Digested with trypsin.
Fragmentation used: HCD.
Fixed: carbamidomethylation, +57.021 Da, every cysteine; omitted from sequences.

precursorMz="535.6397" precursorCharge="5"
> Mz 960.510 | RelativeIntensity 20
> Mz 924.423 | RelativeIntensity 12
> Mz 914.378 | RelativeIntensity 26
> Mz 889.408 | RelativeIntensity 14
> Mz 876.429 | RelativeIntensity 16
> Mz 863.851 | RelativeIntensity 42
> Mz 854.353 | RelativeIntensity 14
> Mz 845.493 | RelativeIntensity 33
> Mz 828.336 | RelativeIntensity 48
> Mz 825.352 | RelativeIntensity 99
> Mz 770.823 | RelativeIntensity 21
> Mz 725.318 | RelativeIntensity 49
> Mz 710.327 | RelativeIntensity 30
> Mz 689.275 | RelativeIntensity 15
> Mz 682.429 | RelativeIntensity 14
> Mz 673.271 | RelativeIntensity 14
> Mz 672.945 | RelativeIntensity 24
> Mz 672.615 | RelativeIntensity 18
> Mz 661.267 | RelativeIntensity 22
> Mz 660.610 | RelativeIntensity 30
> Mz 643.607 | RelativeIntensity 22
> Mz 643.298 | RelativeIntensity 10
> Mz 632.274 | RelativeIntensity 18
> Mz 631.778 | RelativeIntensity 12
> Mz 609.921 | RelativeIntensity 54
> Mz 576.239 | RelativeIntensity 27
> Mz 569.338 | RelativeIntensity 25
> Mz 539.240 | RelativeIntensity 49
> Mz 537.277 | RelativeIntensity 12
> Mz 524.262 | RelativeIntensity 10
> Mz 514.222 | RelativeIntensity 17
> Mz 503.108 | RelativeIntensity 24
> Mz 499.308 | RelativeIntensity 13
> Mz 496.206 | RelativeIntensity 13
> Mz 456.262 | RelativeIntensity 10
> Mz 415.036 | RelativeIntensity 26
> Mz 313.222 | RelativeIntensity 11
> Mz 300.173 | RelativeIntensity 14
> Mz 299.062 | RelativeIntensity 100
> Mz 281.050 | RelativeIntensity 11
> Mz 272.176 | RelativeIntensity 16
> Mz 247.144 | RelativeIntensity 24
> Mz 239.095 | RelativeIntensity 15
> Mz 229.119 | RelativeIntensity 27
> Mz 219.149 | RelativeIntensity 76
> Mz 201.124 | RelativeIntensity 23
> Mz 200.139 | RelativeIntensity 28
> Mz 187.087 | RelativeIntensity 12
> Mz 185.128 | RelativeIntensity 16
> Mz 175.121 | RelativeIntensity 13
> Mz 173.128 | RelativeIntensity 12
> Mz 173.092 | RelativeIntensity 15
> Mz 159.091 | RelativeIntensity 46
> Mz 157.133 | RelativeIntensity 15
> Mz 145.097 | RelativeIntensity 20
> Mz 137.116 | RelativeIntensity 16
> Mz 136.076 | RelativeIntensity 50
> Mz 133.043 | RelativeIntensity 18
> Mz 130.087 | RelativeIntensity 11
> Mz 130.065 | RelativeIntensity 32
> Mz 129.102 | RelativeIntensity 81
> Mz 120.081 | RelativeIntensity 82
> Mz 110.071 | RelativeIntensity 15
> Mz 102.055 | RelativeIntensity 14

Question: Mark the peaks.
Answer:
175.121 → y(1)
539.240 → y(4)
725.318 → y(5)
854.353 → y(6)
631.778 → y(9)++
770.823 → y(11)++
514.222 → y(11)+++
828.336 → y(12)++
863.851 → y(13)++
576.239 → y(13)+++
914.378 → y(14)++
609.921 → y(14)+++
643.607 → y(15)+++
672.615 → y(16)+++
200.139 → b(2)
313.222 → b(3)
499.308 → b(4)
102.055 → imm. E
110.071 → imm. H
120.081 → imm. F
133.043 → imm. C(cam)
136.076 → imm. Y
159.091 → imm. W
632.274 → y(9)++ iso1
672.945 → y(16)+++ iso1

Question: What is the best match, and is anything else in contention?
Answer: AKLWCSTTADYDRDHEWGFCR
Chance of being right: 99%
Also possible: -

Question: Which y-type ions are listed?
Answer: y1, y4, y5, y6, y9, y11, y12, y13, y14, y15 and y16.

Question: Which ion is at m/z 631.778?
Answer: What appears at m/z 631.778 is y(9)++, namely the last 9 residues (RDHEWGFCR), charge 2+.